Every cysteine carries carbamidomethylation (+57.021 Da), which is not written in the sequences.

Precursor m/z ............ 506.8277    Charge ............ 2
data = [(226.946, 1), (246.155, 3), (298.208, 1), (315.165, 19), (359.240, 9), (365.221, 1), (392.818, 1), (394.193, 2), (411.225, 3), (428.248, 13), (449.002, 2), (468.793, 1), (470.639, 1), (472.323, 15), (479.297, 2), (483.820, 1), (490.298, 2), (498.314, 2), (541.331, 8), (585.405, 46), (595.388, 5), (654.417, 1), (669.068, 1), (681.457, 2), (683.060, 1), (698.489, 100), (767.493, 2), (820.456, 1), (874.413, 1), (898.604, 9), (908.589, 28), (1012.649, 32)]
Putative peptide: NK(+72.02)LILIAR
Conf.: 0.75
Neutral mass: 1011.641 Da
Ion assignments:
y6: 698.489
y5: 585.405
precursor: 1012.649
b2: 315.165
y4: 472.323
b3: 428.248
y3: 359.240
y7: 898.604
b4: 541.331
y2: 246.155
b3-NH3: 411.225
b6: 767.493
y6-NH3: 681.457
precursor-NH3++: 498.314
b5: 654.417
int LIA: 298.208

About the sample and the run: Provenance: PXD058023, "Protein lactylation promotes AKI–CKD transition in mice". The sample was prepared from Mus musculus. Protein cleavage by trypsin. Measured on timsTOF Pro. Fragments with a clear isotope pattern were recalculated as singly charged ions.